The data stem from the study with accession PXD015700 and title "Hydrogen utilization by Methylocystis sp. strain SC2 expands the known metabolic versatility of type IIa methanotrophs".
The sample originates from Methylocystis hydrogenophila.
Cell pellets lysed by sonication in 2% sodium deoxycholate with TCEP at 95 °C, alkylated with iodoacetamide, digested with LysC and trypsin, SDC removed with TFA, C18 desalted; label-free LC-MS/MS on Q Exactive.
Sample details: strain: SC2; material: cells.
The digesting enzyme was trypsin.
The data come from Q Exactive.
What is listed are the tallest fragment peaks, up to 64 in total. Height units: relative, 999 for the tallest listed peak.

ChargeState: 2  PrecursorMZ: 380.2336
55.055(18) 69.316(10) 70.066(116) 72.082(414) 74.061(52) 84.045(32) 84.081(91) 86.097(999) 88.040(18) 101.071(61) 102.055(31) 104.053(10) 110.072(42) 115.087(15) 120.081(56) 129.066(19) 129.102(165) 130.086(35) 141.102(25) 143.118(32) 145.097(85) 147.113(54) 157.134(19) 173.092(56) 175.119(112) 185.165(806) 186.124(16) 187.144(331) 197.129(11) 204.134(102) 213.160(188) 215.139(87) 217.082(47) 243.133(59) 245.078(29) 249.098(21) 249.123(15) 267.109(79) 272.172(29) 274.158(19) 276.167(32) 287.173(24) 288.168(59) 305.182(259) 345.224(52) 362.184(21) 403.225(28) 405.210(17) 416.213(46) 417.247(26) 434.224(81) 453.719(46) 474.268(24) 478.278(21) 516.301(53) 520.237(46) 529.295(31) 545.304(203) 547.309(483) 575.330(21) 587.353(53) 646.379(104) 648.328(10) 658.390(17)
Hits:
1. LVLETGK [0.99]
Modified residues: none
Formula: C34H62N8O11
Mass error: -1.5 ppm
Cleavages seen: 6 of 6
Measured neutral mass: 758.453 Da
Order not shown by the fragments: none
Matched peaks:
55.055(18)(?) 69.316(10)(?) 70.066(116)(?) 72.082(414)(V immonium) 74.061(52)(T immonium) 84.045(32)(E-H2O immonium) 84.081(91)(K-NH3 immonium) 86.097(999)(L/I immonium) 88.040(18)(?) 101.071(61)(?) 102.055(31)(E immonium) 104.053(10)(?) 110.072(42)(?) 115.087(15)(?) 120.081(56)(?) 129.066(19)(?) 129.102(165)(y1-H2O) 130.086(35)(y1-NH3) 141.102(25)(?) 143.118(32)(?) 145.097(85)(?) 147.113(54)(y1) 157.134(19)(?) 173.092(56)(?) 175.119(112)(?) 185.165(806)(a2) 186.124(16)(y2-H2O) 187.144(331)(?) 197.129(11)(?) 204.134(102)(y2) 213.160(188)(b2) 215.139(87)(?) 217.082(47)(?) 243.133(59)(internal LE) 245.078(29)(?) 249.098(21)(?) 249.123(15)(?) 267.109(79)(?) 272.172(29)(?) 274.158(19)(y5(2+)) 276.167(32)(?) 287.173(24)(y3-H2O) 288.168(59)(?) 305.182(259)(y3) 345.224(52)(?) 362.184(21)(?) 403.225(28)(?) 405.210(17)(?) 416.213(46)(y4-H2O) 417.247(26)(?) 434.224(81)(y4) 453.719(46)(?) 474.268(24)(?) 478.278(21)(?) 516.301(53)(?) 520.237(46)(?) 529.295(31)(y5-H2O) 545.304(203)(?) 547.309(483)(y5) 575.330(21)(?) 587.353(53)(?) 646.379(104)(y6) 648.328(10)(?) 658.390(17)(?)
Probable co-eluting peptide: TIAELGR (2+, m/z 380.22): y1 = 175.119 | b2 = 215.139 | y3 = 345.224 | y4 = 474.268 | y5 = 545.304 | y6 = 658.390